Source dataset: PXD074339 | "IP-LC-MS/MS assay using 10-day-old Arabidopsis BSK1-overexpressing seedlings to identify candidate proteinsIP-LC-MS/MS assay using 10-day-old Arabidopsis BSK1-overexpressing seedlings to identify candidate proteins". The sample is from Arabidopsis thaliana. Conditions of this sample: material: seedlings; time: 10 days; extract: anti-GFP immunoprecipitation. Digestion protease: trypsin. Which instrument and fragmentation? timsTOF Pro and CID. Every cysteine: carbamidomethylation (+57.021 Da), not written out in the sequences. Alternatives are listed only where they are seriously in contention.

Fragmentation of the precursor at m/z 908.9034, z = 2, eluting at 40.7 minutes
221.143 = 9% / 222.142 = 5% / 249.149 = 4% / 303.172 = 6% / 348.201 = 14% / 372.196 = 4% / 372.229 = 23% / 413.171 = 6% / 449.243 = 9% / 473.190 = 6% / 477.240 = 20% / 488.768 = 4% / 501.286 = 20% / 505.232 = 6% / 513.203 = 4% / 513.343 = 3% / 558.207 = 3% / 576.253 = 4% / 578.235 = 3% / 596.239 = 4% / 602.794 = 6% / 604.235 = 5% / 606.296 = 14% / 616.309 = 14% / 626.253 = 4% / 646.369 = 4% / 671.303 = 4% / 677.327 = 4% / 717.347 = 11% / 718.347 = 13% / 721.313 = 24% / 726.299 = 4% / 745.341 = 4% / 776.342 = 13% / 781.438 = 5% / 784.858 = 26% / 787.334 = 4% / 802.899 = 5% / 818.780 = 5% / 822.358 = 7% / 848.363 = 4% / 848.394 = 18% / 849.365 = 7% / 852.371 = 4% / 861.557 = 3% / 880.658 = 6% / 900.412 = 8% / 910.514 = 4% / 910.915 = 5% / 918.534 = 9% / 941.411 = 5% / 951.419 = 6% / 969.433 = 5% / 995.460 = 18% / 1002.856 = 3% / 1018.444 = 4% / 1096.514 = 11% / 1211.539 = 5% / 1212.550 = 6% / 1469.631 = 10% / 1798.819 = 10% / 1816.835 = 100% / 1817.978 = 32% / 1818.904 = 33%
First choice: TFVEEDTFMTDEPGAK (confidence 0.99)
Chemical formula: C79H117N17O30S
Monoisotopic mass: 1815.7873 Da
Error: +2.7 ppm
Share of listed intensity explained: 38%
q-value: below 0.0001
Measured neutral mass: 1815.792 Da
Peak assignments: 348.201 [b3+], 372.229 [y4+], 449.243 [a4+], 477.240 [b4+], 505.232 [internal FVEE], 616.309 [y6+], 717.347 [y7+], 721.313 [b6+], 776.342 [y14-NH3++], 784.858 [y14++], 822.358 [b7+], 848.394 [y8+], 951.419 [b8-H2O+], 969.433 [b8+], 995.460 [y9+], 1096.514 [y10+], 1211.539 [y11+], 1212.550 [y11+ iso1], 1469.631 [y13+]